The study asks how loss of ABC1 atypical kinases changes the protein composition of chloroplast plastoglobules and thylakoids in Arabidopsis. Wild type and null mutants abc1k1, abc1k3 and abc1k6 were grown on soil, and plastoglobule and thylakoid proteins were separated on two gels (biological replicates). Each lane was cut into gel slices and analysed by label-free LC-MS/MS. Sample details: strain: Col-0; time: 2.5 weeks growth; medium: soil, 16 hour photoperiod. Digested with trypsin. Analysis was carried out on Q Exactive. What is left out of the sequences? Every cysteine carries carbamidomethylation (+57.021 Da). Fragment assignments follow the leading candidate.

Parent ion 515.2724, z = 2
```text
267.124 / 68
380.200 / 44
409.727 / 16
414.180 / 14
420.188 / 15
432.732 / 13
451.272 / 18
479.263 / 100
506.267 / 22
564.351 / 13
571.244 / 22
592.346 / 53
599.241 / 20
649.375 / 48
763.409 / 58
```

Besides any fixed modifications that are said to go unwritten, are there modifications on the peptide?
No, none.

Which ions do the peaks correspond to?
b3 +HEL	380.200
b4 +V	479.263
b5 +L	592.346
b6 +G	649.375
b7 +N	763.409
b8++ +T	432.732
y4-H2O	420.188
a5	564.351
parent-H2O++	506.267

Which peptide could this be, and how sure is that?
HELVLGNTF, probability 99%